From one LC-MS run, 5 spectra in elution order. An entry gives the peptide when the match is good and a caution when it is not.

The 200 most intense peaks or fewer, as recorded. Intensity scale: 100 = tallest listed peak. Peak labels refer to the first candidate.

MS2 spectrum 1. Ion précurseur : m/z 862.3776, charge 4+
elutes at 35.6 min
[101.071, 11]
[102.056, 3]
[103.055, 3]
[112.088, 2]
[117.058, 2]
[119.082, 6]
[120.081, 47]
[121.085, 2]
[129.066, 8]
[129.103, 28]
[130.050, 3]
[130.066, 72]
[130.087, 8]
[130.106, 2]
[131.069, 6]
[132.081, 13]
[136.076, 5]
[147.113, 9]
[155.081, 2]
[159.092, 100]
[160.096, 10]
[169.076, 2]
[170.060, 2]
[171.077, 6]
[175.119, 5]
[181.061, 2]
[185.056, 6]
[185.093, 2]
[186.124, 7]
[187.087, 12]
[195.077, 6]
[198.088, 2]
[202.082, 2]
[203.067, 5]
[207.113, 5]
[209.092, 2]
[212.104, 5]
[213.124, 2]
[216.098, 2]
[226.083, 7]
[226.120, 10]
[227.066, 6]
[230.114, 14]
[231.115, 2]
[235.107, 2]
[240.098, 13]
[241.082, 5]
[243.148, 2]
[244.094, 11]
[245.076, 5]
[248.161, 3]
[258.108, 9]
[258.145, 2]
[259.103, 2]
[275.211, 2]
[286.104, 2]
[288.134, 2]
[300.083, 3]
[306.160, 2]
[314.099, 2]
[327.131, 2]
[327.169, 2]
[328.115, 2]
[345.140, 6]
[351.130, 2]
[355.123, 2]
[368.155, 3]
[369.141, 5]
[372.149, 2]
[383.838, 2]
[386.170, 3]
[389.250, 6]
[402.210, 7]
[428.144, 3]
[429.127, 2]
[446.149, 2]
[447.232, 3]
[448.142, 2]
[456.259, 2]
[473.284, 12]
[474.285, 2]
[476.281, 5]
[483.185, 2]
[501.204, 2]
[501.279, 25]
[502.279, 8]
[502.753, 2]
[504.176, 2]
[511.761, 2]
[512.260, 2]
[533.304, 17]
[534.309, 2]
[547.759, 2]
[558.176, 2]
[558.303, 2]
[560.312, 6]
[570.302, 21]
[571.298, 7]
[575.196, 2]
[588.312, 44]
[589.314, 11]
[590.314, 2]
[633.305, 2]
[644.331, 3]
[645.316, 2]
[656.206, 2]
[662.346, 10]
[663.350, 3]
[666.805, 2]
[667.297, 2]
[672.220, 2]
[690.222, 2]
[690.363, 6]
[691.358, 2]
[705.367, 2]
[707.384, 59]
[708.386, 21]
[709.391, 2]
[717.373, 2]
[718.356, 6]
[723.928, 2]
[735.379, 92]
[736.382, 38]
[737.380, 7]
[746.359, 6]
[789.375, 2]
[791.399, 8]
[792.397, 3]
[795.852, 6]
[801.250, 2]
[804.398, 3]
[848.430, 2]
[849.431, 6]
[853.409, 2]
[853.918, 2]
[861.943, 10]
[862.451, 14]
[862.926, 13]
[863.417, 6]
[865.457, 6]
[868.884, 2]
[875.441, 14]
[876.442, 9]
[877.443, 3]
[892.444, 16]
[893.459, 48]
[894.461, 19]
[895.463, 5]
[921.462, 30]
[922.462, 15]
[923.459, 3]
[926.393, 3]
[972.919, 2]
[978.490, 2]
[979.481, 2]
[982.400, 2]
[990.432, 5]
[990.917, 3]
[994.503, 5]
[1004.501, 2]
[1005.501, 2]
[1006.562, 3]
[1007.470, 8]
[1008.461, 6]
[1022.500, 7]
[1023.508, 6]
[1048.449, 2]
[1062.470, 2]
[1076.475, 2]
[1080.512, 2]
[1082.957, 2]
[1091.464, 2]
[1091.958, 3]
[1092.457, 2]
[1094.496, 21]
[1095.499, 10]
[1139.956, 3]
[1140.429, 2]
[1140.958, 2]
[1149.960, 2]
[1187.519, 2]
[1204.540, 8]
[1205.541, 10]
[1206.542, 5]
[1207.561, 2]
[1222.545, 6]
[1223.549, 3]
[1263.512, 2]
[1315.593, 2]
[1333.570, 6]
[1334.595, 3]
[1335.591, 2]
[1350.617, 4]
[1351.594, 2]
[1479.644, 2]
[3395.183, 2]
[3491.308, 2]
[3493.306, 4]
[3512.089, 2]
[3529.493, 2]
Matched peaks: [(147.11, "y1 +K"), (275.21, "y2 +K"), (389.25, "y3 +N"), (476.28, "y4 +S"), (533.30, "y5 +G"), (662.35, "y6 +E"), (791.40, "y7 +E"), (892.44, "y8 +T"), (1007.47, "y9 +D"), (1094.50, "y10 +S"), (547.76, "y10(2+)"), (1222.55, "y11 +Q"), (1350.62, "y12 +Q"), (1479.64, "y13 +E"), (868.88, "y15(2+) +EQ"), (990.43, "y17(2+) +EN"), (1091.46, "y19(2+) +SD"), (1263.51, "y22(2+) +TQD"), (402.21, "b4"), (501.28, "b5 +V"), (588.31, "b6 +S"), (735.38, "b7 +F"), (921.46, "b8 +W"), (1022.50, "b9 +T"), (511.76, "b9(2+)"), (633.31, "b11(2+) +QD"), (129.10, "y1-H2O"), (130.09, "y1-NH3"), (644.33, "y6-H2O"), (645.32, "y6-NH3"), (1076.48, "y10-H2O"), (1204.54, "y11-H2O"), (1205.54, "y11-NH3"), (1333.57, "y12-NH3"), (666.81, "y12-H2O(2+)"), (667.30, "y12-NH3(2+)"), (795.85, "y14-NH3(2+)"), (1082.96, "y19-NH3(2+)"), (1139.96, "y20-H2O(2+)"), (570.30, "b6-H2O"), (717.37, "b7-H2O"), (718.36, "b7-NH3"), (1004.50, "b9-H2O"), (1005.50, "b9-NH3"), (502.75, "b9-H2O(2+)"), (1334.60, "b12-H2O"), (473.28, "a5"), (707.38, "a7"), (893.46, "a8"), (185.06, "int. DS-H2O"), (198.09, "int. QS-H2O"), (202.08, "int. SN"), (203.07, "int. DS"), (207.11, "int. SF-CO"), (212.10, "int. TQ-H2O"), (216.10, "int. QS"), (227.07, "int. DE-H2O"), (230.11, "int. TQ"), (235.11, "int. SF"), (240.10, "int. EQ-H2O"), (243.15, "int. NK"), (244.09, "int. QD"), (245.08, "int. DE"), (258.11, "int. EQ"), (258.15, "int. TGV"), (259.10, "int. GSN"), (288.13, "int. WT"), (327.13, "int. TQD-H2O"), (345.14, "int. TQD"), (368.16, "int. QEQ-H2O"), (386.17, "int. QEQ"), (446.15, "int. QDSD"), (101.07, "imm(Q)"), (102.06, "imm(E)"), (112.09, "imm(R-NH3)"), (120.08, "imm(F)"), (159.09, "imm(W)"), (121.09, "imm(F)+i"), (160.10, "imm(W)+i"), (231.12, "int. TQ+i"), (474.29, "a5+i"), (502.28, "b5+i"), (512.26, "b9(2+)+i"), (534.31, "y5+i"), (589.31, "b6+i"), (590.31, "b6+2i"), (663.35, "y6+i"), (708.39, "a7+i"), (709.39, "a7+2i"), (736.38, "b7+i"), (737.38, "b7+2i"), (792.40, "y7+i"), (894.46, "a8+i"), (895.46, "a8+2i"), (922.46, "b8+i"), (923.46, "b8+2i"), (1023.51, "b9+i"), (1091.96, "y19(2+)+i"), (1092.46, "y19(2+)+2i"), (1095.50, "y10+i"), (1206.54, "y11-NH3+i"), (1223.55, "y11+i"), (1335.59, "b12-H2O+i")]
Hits: {"RSTGVSFWTQDSDENEQEQQSDTEEGSNKK": 0.99}
Modified residues: none; Molecular formula: C139H212N42O61; Calculated monoisotopic mass: 3445.4778 Da; Bonds covered: 22 of 29

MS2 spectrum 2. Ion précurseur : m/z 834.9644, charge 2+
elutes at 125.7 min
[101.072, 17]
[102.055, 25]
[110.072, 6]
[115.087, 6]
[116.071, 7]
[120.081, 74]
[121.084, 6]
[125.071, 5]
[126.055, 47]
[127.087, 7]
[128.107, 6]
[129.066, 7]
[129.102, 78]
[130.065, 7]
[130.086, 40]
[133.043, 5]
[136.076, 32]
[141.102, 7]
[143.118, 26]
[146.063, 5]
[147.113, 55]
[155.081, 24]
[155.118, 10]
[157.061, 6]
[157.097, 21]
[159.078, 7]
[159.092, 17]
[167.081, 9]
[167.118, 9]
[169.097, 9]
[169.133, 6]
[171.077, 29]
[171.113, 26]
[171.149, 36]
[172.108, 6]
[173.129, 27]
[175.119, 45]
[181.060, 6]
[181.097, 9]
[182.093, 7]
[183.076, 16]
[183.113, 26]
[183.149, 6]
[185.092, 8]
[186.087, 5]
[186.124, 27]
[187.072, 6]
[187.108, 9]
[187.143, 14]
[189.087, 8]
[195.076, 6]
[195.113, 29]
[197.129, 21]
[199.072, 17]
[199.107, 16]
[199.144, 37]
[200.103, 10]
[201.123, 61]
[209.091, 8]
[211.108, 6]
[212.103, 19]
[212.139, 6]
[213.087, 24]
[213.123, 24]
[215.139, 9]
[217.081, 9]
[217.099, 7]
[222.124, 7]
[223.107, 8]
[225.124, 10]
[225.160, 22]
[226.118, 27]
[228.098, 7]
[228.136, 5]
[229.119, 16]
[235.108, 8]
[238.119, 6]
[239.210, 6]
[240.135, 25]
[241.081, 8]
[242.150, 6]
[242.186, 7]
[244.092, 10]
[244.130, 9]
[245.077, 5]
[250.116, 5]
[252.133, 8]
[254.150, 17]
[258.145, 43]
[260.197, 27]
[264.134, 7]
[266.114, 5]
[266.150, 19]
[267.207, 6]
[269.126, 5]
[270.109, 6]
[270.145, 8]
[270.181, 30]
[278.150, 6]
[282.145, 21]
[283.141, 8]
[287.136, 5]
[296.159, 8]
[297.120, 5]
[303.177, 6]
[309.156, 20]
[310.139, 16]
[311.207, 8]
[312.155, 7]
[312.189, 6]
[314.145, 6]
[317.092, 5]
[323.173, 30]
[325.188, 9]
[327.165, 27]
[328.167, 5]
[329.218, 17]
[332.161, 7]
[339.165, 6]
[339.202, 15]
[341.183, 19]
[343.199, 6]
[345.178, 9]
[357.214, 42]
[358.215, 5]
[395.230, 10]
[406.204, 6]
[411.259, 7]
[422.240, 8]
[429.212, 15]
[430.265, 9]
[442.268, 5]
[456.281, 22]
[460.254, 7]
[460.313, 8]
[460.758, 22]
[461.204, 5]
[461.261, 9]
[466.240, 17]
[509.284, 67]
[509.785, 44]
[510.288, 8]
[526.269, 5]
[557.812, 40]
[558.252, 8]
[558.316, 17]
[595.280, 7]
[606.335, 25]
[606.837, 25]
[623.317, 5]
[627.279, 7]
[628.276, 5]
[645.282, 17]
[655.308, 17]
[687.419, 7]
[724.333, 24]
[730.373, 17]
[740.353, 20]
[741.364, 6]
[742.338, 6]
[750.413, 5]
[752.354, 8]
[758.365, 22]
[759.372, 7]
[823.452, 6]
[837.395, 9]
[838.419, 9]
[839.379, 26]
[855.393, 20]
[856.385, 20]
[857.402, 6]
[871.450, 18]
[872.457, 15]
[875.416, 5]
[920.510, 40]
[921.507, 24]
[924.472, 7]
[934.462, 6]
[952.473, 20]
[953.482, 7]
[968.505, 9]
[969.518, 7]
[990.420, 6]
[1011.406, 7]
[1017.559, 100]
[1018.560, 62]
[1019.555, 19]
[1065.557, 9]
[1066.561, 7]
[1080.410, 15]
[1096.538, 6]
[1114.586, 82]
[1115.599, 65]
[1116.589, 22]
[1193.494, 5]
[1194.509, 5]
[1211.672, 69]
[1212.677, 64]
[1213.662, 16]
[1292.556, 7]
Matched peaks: [(147.11, "y1 +K"), (260.20, "y2 +I"), (460.31, "y4 +SI"), (823.45, "y7 +AYE"), (920.51, "y8 +P"), (460.76, "y8(2+)"), (1017.56, "y9 +P"), (509.28, "y9(2+)"), (557.81, "y10(2+) +P"), (1211.67, "y11 +P"), (606.34, "y11(2+)"), (157.10, "b2 +VG"), (270.18, "b3 +L"), (357.21, "b4 +S"), (130.09, "y1-NH3"), (339.20, "b4-H2O"), (129.10, "a2"), (242.19, "a3"), (329.22, "a4"), (240.14, "int. GLS-H2O"), (258.15, "int. GLS"), (266.15, "int. PPA"), (278.15, "int. TPP-H2O"), (296.16, "int. TPP"), (332.16, "int. PAY"), (429.21, "int. PPAY"), (460.25, "int. PPPPA"), (461.20, "int. PAYE"), (526.27, "int. PPPAY"), (558.25, "int. PPAYE"), (623.32, "int. PPPPAY"), (655.31, "int. PPPAYE"), (102.06, "imm(E)"), (136.08, "imm(Y)"), (358.22, "b4+i"), (461.26, "y8(2+)+i"), (509.79, "y9(2+)+i"), (510.29, "y9(2+)+2i"), (558.32, "y10(2+)+i"), (606.84, "y11(2+)+i"), (921.51, "y8+i"), (1018.56, "y9+i"), (1019.56, "y9+2i"), (1212.68, "y11+i")]
Hits: {"VGLSTPPPPAYESIIK": 0.99}
Modified residues: none; Molecular formula: C78H125N17O23; Calculated monoisotopic mass: 1667.9134 Da; Bonds covered: 11 of 15

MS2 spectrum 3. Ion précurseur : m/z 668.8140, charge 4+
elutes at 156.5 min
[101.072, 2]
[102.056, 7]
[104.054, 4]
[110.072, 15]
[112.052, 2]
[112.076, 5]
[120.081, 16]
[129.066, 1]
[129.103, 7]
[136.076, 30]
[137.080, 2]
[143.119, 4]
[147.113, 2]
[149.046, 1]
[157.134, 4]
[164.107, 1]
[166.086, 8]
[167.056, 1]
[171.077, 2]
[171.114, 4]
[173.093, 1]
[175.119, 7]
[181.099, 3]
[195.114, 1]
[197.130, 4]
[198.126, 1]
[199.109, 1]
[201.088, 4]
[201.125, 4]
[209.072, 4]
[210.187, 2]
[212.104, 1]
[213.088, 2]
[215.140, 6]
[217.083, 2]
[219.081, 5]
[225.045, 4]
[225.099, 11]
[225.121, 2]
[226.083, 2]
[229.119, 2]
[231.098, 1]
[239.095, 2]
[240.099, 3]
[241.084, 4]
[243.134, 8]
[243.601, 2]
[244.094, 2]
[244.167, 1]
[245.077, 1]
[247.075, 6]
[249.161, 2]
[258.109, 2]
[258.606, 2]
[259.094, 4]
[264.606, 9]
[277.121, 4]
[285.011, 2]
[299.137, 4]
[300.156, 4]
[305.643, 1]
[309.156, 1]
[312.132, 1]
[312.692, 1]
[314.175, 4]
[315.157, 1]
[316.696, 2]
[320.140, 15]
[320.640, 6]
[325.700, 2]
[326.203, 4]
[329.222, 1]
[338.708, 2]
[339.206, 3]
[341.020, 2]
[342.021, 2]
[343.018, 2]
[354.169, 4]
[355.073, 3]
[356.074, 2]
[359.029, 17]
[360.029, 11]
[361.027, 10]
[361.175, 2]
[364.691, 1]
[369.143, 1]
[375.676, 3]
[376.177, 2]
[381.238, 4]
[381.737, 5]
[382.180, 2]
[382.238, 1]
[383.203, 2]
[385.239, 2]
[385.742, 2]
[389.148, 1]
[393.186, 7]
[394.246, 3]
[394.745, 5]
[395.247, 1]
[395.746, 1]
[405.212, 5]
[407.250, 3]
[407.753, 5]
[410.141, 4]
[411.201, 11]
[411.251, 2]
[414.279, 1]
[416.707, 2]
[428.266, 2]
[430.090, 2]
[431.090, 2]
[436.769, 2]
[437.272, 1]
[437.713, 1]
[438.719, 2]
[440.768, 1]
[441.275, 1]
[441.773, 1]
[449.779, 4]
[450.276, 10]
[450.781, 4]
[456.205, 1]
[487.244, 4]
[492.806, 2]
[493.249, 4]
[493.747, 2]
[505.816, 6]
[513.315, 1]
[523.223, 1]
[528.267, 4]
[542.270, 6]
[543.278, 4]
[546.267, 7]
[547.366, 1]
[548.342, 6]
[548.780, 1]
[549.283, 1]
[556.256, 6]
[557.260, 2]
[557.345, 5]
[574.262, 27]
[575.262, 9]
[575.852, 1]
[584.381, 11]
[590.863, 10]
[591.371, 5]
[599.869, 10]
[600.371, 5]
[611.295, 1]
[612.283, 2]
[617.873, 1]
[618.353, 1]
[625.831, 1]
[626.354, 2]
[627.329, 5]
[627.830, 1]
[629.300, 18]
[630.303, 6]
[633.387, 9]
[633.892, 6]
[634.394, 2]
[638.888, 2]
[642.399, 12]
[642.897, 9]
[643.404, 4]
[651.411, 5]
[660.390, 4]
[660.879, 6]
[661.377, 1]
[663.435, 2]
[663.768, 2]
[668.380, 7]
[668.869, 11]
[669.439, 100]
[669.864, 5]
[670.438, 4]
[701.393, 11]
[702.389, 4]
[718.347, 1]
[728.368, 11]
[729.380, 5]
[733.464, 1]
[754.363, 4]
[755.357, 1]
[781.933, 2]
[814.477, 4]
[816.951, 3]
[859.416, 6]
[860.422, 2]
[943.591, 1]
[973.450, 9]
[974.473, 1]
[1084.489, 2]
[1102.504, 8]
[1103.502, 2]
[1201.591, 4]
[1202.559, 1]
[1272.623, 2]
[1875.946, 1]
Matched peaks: [(175.12, "y1 +R"), (405.21, "y3 +TE"), (542.27, "y4 +H"), (629.30, "y5 +S"), (315.16, "y5(2+)"), (728.37, "y6 +V"), (364.69, "y6(2+)"), (859.42, "y7 +M"), (973.45, "y8 +N"), (1102.50, "y9 +Q[+0.9840]"), (1201.59, "y10 +V"), (1272.62, "y11 +A"), (225.10, "b2 +HS"), (312.13, "b3 +S"), (411.20, "b4 +V"), (574.26, "b5 +Y"), (611.30, "y5-H2O"), (612.28, "y5-NH3"), (1084.49, "y9-H2O"), (393.19, "b4-H2O"), (556.26, "b5-H2O"), (754.36, "b7-H2O"), (383.20, "a4"), (546.27, "a5"), (300.16, "int. EAV"), (314.18, "int. LEA"), (101.07, "imm(Q)"), (102.06, "imm(E)"), (104.05, "imm(M)"), (110.07, "imm(H)"), (136.08, "imm(Y)"), (137.08, "imm(Y)+i"), (543.28, "y4+i"), (557.26, "b5-H2O+i"), (575.26, "b5+i"), (630.30, "y5+i"), (860.42, "y7+i"), (1103.50, "y9+i")]
Hits: {"HSSVYPTQEELEAVQ[+0.9840]NMVSHTER": 0.90, "HSSVYPTQEELEAVQN[+0.9840]MVSHTER": 0.05}
Modified residues: deamidation on Q15; Molecular formula: C112H174N32O42S; Calculated monoisotopic mass: 2671.2184 Da; Bonds covered: 14 of 22

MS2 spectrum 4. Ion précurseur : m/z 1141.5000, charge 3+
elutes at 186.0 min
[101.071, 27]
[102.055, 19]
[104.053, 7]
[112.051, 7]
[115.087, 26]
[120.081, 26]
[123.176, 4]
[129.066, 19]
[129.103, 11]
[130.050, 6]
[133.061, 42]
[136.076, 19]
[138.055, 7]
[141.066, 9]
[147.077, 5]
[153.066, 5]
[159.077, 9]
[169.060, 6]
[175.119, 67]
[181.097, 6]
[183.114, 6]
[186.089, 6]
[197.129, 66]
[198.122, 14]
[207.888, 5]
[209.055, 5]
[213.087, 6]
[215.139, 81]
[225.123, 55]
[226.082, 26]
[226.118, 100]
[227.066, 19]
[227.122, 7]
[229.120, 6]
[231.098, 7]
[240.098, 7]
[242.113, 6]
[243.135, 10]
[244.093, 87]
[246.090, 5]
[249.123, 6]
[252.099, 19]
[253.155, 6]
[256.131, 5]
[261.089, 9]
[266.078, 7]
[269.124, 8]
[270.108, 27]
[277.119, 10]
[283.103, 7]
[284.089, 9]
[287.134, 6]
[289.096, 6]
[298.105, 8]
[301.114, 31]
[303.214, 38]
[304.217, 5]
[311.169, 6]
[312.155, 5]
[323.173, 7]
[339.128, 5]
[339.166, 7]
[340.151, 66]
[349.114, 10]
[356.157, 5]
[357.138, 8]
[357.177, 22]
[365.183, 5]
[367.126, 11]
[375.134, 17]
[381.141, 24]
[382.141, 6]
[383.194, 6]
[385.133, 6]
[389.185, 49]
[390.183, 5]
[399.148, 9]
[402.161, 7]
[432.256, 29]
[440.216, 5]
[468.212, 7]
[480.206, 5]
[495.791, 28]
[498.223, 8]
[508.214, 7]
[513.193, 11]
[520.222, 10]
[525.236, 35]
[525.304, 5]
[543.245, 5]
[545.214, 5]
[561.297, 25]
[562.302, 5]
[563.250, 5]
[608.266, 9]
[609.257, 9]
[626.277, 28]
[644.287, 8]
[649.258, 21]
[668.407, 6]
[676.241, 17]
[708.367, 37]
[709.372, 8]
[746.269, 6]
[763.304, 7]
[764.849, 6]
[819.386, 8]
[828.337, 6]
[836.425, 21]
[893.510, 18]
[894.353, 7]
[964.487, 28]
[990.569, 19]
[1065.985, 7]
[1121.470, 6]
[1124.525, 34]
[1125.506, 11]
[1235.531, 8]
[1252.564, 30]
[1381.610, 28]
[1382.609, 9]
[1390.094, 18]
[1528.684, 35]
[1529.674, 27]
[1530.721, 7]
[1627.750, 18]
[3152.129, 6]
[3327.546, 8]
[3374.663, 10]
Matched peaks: [(175.12, "y1 +R"), (303.21, "y2 +K"), (432.26, "y3 +E"), (561.30, "y4 +E"), (708.37, "y5 +F"), (836.43, "y6 +Q"), (964.49, "y7 +Q"), (1124.53, "y8 +C[+57.0215]"), (1252.56, "y9 +Q"), (1381.61, "y10 +E"), (1528.68, "y11 +F"), (764.85, "y11(2+)"), (1627.75, "y12 +V"), (243.14, "b2 +EL"), (543.25, "b5 +DQG"), (644.29, "b6 +T"), (1235.53, "y9-NH3"), (1121.47, "y17-NH3(2+)"), (225.12, "b2-H2O"), (340.15, "b3-H2O"), (468.21, "b4-H2O"), (525.24, "b5-H2O"), (626.28, "b6-H2O"), (102.06, "a1"), (215.14, "a2"), (141.07, "int. GT-H2O"), (159.08, "int. GT"), (186.09, "int. QG"), (198.12, "int. PQ-CO"), (226.12, "int. PQ"), (229.12, "int. LD"), (244.09, "int. DQ"), (246.09, "int. NM"), (249.12, "int. FE-CO"), (256.13, "int. GTP"), (261.09, "int. ME"), (269.12, "int. QGT-H2O"), (277.12, "int. FE"), (287.13, "int. QGT"), (289.10, "int. QC[+57.0215]"), (301.11, "int. DQG"), (357.18, "int. LDQ"), (375.13, "int. MEN"), (389.19, "int. PQY"), (402.16, "int. DQGT"), (520.22, "int. PQYM"), (545.21, "int. QC[+57.0215]QQ"), (763.30, "int. PQYMEN"), (101.07, "imm(Q)"), (104.05, "imm(M)"), (120.08, "imm(F)"), (136.08, "imm(Y)"), (227.12, "int. PQ+i"), (304.22, "y2+i"), (562.30, "y4+i"), (709.37, "y5+i"), (1382.61, "y10+i")]
Hits: {"ELDQGTPQYMENMEQVFEQC[+57.0215]QQFEEKR isolated at M+1": 0.55, "ELDQGTPQYMEN[+0.9840]MEQVFEQC[+57.0215]QQFEEKR": 0.15, "ELDQGTPQ[+0.9840]YMENMEQVFEQC[+57.0215]QQFEEKR": 0.10, "ELDQGTPQYMENMEQ[+0.9840]VFEQC[+57.0215]QQFEEKR": 0.10}

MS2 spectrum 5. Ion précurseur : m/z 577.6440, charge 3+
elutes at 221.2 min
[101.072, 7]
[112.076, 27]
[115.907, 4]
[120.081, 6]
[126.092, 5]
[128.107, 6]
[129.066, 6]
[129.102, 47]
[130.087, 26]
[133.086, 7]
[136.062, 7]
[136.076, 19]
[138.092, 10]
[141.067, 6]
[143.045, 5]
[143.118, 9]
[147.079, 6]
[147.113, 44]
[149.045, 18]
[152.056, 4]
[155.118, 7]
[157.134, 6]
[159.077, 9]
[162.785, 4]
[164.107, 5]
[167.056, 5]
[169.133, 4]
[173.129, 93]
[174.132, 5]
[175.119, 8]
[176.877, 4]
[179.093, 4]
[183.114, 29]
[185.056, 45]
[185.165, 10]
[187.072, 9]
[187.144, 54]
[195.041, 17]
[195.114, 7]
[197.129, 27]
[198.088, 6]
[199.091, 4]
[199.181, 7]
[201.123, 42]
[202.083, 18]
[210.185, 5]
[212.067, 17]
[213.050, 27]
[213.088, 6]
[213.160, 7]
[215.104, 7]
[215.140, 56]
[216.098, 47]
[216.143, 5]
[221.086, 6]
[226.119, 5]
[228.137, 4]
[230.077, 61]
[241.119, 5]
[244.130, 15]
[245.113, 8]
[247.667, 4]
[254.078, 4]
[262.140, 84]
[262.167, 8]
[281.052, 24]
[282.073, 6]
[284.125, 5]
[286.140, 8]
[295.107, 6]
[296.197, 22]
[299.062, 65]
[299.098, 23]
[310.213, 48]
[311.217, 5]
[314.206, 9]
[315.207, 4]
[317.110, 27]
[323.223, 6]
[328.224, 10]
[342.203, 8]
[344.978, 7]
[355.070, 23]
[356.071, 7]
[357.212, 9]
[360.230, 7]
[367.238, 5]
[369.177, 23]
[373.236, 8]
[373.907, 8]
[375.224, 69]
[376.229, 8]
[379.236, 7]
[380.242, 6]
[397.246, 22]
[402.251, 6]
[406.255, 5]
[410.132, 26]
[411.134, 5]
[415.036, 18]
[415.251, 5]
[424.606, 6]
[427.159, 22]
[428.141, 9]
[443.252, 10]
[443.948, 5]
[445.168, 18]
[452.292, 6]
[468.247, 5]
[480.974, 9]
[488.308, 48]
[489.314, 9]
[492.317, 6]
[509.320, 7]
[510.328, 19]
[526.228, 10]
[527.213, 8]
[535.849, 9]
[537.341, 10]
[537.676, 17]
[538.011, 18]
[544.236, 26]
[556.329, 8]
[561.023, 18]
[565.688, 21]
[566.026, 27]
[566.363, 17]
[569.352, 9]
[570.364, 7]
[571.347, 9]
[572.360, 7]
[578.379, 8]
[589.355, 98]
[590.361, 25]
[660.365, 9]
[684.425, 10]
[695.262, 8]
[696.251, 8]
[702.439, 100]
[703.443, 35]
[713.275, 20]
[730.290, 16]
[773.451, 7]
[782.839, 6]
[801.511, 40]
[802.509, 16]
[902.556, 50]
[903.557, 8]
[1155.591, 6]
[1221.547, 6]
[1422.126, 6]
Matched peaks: [(147.11, "y1 +K"), (262.14, "y2 +D"), (375.22, "y3 +L"), (488.31, "y4 +L"), (589.36, "y5 +T"), (702.44, "y6 +L"), (801.51, "y7 +V"), (902.56, "y8 +T"), (230.08, "b2 +DN"), (317.11, "b3 +S"), (445.17, "b4 +Q"), (544.24, "b5 +V"), (129.10, "y1-H2O"), (130.09, "y1-NH3"), (244.13, "y2-H2O"), (245.11, "y2-NH3"), (357.21, "y3-H2O"), (571.35, "y5-H2O"), (684.43, "y6-H2O"), (212.07, "b2-H2O"), (213.05, "b2-NH3"), (299.10, "b3-H2O"), (427.16, "b4-H2O"), (428.14, "b4-NH3"), (526.23, "b5-H2O"), (527.21, "b5-NH3"), (713.28, "b7-NH3"), (202.08, "a2"), (159.08, "int. N[+0.9840]A-CO"), (173.13, "int. VT-CO"), (183.11, "int. VT-H2O"), (185.17, "int. VL-CO"), (187.07, "int. N[+0.9840]A"), (187.14, "int. LT-CO"), (197.13, "int. LT-H2O"), (198.09, "int. SQ-H2O"), (201.12, "int. VT"), (213.16, "int. VL"), (215.10, "int. VN[+0.9840]"), (215.14, "int. LT"), (216.10, "int. SQ"), (228.14, "int. QV"), (286.14, "int. VN[+0.9840]A"), (296.20, "int. TVL-H2O"), (310.21, "int. LTL-H2O"), (314.21, "int. TVL"), (328.22, "int. LTL"), (342.20, "int. LLD"), (443.25, "int. TLLD"), (101.07, "imm(Q)"), (174.13, "int. VT-CO+i"), (216.14, "int. LT+i"), (311.22, "int. LTL-H2O+i"), (315.21, "int. TVL+i"), (376.23, "y3+i"), (489.31, "y4+i"), (590.36, "y5+i"), (703.44, "y6+i"), (802.51, "y7+i"), (903.56, "y8+i")]
Hits: {"DNSQVN[+0.9840]AVTVLTLLDK": 0.99}
Modified residues: deamidation on N6; Molecular formula: C74H127N19O28; Calculated monoisotopic mass: 1729.9098 Da; Bonds covered: 12 of 15

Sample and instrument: The sample was prepared from Homo sapiens. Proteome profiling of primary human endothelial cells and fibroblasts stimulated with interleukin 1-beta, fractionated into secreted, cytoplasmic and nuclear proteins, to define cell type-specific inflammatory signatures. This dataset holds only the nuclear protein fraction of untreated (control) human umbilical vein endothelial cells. Recorded for this sample: strain: primary human umbilical vein endothelial cells (HUVEC); material: cells; extract: nuclear protein fraction; treatment: untreated control; method: Q Exactive, data-dependent label-free. The proteins were cleaved with trypsin. Fragmentation was carried out by HCD.